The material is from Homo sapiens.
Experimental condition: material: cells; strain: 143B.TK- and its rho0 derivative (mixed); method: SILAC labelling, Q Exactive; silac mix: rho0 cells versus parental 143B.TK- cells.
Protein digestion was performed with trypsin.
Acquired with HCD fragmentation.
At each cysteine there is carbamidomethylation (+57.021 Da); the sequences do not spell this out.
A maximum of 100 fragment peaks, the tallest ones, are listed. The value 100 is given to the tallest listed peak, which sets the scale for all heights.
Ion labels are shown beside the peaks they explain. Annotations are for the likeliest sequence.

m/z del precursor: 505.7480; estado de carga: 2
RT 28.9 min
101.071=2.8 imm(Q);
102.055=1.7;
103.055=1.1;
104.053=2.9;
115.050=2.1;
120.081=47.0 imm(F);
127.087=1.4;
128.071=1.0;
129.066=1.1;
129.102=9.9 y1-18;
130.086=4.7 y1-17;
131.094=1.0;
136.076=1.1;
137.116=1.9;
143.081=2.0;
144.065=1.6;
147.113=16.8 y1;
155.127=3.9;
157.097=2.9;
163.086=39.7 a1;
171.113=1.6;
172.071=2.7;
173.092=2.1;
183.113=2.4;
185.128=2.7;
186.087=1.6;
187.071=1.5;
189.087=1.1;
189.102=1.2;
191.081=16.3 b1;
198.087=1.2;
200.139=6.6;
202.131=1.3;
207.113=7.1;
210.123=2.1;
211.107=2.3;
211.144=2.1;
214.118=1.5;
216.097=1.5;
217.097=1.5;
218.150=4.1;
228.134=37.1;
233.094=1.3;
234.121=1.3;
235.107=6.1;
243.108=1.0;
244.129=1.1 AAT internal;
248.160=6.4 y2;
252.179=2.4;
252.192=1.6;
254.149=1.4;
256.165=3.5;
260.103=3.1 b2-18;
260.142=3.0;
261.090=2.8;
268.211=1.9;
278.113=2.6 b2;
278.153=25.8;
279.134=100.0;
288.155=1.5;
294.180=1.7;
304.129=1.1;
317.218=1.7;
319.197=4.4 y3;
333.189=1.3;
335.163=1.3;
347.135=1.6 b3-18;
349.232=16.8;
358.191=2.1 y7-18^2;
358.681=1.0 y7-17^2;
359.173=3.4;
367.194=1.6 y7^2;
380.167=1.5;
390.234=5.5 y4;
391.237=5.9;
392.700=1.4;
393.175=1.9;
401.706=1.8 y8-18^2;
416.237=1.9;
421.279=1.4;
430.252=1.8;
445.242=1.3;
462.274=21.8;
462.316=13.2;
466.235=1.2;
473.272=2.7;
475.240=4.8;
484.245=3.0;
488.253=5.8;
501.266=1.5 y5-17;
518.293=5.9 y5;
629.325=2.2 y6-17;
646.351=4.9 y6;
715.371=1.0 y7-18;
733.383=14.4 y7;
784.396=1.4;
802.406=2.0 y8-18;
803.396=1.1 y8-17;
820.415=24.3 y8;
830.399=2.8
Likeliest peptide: [Carbamyl]-FSSQQAATK, high, 99%
Mods: carbamylation on the N-terminus; Formula: C42H67N13O16; Bonds covered: 8 of 8; Source protein: PC4 and SFRS1-interacting protein (PSIP1, O75475); Organism: Homo sapiens; Observed mass: 1009.481 Da; Residues the ladder does not order: none